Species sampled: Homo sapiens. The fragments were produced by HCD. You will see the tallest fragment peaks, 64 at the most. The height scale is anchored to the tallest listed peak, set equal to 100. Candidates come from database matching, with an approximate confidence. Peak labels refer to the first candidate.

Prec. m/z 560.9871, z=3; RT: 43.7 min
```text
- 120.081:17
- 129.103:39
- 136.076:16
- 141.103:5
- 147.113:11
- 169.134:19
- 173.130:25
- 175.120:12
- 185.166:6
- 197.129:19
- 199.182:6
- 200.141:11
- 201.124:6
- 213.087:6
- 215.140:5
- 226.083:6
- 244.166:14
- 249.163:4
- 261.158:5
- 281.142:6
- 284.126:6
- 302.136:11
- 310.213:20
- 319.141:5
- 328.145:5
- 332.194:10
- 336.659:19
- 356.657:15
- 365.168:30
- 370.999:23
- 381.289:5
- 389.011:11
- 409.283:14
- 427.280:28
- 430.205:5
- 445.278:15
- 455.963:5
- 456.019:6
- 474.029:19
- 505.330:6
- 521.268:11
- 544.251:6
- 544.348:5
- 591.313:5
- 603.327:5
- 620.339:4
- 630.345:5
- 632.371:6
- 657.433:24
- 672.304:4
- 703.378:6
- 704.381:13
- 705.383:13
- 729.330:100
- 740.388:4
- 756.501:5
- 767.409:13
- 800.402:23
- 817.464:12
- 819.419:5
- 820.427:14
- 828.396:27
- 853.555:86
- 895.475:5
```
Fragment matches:
129.103 → y1-H2O
147.113 → y1
169.134 → int. VP-CO
197.129 → int. VP
261.158 → y2
310.213 → int. PVL
328.145 → b6-NH3++
332.194 → y3
336.659 → b6++
356.657 → b7-NH3++
365.168 → b7++
409.283 → int. VPVL
427.280 → y8++
430.205 → b4
445.278 → y4
505.330 → y10++
544.251 → b5
544.348 → y5
657.433 → y6
672.304 → b6
729.330 → b7
756.501 → y7
800.402 → a8
828.396 → b8
853.555 → y8
Possible sequences:
1. RASDNQGVPVLVLANK (confidence 99%)
Precursor mass error: +4.5 ppm; Backbone bonds with an ion: 12 of 15; Source protein: ADP-ribosylation factor-like protein 4D (ARL4D, P49703); Residues: 121-136; Species: Homo sapiens